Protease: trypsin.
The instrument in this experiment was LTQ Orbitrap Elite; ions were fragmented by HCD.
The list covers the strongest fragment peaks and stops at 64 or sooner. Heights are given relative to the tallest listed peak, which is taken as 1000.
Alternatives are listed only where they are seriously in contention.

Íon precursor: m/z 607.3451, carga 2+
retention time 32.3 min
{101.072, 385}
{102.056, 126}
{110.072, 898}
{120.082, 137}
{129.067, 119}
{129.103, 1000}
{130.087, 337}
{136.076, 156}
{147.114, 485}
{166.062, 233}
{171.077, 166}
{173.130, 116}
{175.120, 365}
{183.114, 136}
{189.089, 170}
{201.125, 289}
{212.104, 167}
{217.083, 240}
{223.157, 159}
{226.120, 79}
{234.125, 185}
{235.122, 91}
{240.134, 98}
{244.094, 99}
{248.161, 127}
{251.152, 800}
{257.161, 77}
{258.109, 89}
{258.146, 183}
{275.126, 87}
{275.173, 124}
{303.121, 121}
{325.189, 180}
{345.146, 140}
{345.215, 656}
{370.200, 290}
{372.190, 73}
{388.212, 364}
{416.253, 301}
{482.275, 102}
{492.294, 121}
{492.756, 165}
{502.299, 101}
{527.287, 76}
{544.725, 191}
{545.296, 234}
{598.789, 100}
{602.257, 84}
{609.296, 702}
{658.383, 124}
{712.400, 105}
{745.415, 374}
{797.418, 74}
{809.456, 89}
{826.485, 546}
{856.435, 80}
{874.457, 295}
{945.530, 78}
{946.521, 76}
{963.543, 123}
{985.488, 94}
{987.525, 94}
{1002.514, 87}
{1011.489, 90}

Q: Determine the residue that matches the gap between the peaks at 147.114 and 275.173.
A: Gap of 128.059 observed, consistent with residue mass 128.059 for glutamine (Q).

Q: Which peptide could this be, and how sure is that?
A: LHHPNILNQK [99%]

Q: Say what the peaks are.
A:
147.114,y_1
275.173,y_2
502.299,y_4
826.485,y_7
963.543,y_8
482.275,y_8 2+
251.152,b_2
388.212,b_3
712.400,b_6
129.103,y_1-H2O
130.087,y_1-NH3
257.161,y_2-H2O
258.146,y_2-NH3
372.190,y_3-NH3
809.456,y_7-NH3
946.521,y_8-NH3
370.200,b_3-H2O
223.157,a_2
325.189,PNI internal
101.072,imm(Q)
110.072,imm(H)

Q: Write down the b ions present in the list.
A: b2, b3 and b6.

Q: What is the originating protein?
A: Hsp70 family ATPase (SSQ1, A0A1D8PRH1), residues 602 to 611.

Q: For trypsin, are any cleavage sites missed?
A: None were missed.